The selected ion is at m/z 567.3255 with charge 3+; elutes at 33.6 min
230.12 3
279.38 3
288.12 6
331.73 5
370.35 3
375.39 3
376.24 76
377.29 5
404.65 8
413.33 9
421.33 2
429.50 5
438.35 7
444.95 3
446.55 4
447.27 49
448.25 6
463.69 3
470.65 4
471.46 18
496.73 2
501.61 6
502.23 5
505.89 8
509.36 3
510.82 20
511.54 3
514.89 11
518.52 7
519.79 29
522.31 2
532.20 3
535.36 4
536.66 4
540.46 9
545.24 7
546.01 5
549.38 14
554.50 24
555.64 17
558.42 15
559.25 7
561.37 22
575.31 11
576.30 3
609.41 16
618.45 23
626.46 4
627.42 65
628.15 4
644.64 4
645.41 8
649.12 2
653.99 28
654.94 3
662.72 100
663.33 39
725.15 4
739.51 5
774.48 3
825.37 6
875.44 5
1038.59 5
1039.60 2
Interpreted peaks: 331.73 y4++, 376.24 y1, 377.29 y1 13C, 413.33 y5++, 438.35 b6++, 447.27 y2, 448.25 y2 13C, 463.69 y6++, 471.46 b2, 510.82 b7-H2O++, 540.46 b3-H2O, 554.50 b8-H2O++, 558.42 b3, 561.37 parent-H2O+++, 575.31 y3, 576.30 y3 13C, 618.45 b9-H2O++, 627.42 b9++ or b4-H2O, 645.41 b4, 653.99 b10-H2O++, 662.72 b10++, 774.48 b5, 825.37 y5, 875.44 b6, 1038.59 b7, 1039.60 b7 13C
Assignment: K[TMT6plex]LSSETYSQAK[TMT6plex] (highly likely)
Elemental formula: C69[13C]8H128N16[15N]2O24; Monoisotopic mass: 1698.9558 Da; Error: -0.7 ppm; Explained intensity: 67%; Observed mass: 1698.955 Da; Residues whose order the peaks leave open: K1-L2

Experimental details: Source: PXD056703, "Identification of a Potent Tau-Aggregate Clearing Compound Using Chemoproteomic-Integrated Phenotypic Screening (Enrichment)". The sample was sourced from Homo sapiens. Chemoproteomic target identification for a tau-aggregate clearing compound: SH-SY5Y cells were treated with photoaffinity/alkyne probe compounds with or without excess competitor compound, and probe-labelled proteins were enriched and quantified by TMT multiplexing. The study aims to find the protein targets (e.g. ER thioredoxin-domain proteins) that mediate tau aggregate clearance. Sample details: strain: SH-SY5Y; material: cell lysate; extract: streptavidin enrichment of probe-labelled proteins. Cleaved with trypsin. Run on Orbitrap Fusion Lumos, fragmented with CID. Fragments were measured at unit resolution, so match them within 0.5 m/z.